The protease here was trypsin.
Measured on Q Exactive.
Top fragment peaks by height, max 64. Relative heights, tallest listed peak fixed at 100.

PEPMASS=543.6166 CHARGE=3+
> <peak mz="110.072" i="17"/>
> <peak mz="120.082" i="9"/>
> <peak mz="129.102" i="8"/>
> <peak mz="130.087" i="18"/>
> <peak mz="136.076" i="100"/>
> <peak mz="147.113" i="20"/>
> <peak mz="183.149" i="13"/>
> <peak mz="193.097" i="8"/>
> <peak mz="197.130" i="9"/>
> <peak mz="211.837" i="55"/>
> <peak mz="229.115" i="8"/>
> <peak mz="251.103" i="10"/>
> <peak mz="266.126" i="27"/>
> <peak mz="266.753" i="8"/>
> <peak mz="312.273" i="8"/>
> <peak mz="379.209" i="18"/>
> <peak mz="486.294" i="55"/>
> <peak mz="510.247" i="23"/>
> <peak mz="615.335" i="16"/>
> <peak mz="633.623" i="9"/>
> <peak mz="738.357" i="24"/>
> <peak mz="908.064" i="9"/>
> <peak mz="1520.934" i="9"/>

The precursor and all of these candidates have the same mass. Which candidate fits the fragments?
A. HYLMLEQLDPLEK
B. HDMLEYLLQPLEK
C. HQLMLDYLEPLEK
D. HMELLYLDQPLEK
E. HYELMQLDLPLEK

(C)
b and y ions matched to peaks: 2 for A, 2 for B, 7 for C, 2 for D and 2 for E.

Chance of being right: 99%
Ion assignments: 136.076 immonium Y, 486.294 y4, 266.126 b2, 738.357 b6, 510.247 b4, 147.113 y1, 379.209 b3, 130.087 y1-17, 110.072 immonium H, 615.335 y5, 129.102 y1-18